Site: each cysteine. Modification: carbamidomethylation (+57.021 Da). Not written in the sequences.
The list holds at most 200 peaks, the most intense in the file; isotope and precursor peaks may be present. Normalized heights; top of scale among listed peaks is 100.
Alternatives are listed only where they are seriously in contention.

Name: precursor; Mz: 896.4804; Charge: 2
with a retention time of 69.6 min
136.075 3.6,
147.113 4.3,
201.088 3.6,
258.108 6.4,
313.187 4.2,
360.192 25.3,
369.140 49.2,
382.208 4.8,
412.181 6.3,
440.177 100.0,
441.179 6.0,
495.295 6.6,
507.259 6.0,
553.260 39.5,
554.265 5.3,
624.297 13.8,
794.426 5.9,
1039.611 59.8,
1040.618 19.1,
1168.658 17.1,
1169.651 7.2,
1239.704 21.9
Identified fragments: 147.113 y1+, 201.088 internal AE, 258.108 internal AAD, 369.140 b4+, 382.208 internal PVGQ, 412.181 a5+, 440.177 b5+, 441.179 b5+ isotope, 495.295 internal PVGQI, 553.260 b6+, 554.265 b6+ isotope, 624.297 b7+, 1039.611 y10+, 1040.618 y10+ isotope, 1168.658 y11+, 1169.651 y11+ isotope, 1239.704 y12+
Likeliest peptide: (-17.03)-QAADALAEPVGQIVEAVK
Assignment confidence: very likely, 90%
Monoisotopic mass: 1790.9414 Da | Error: +2.7 ppm | Bonds covered: 6 of 17 | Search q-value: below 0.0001 | Species: Caulobacter vibrioides

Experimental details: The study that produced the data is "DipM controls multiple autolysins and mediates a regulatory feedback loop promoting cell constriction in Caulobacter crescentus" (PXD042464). Material from Caulobacter vibrioides was analysed. Recorded for this sample: strain: NA1000 derivative; material: cells; extract: anti-FLAG co-immunoprecipitation after formaldehyde crosslinking. enzyme=trypsin. Instrument and fragmentation method: Q Exactive Plus, HCD.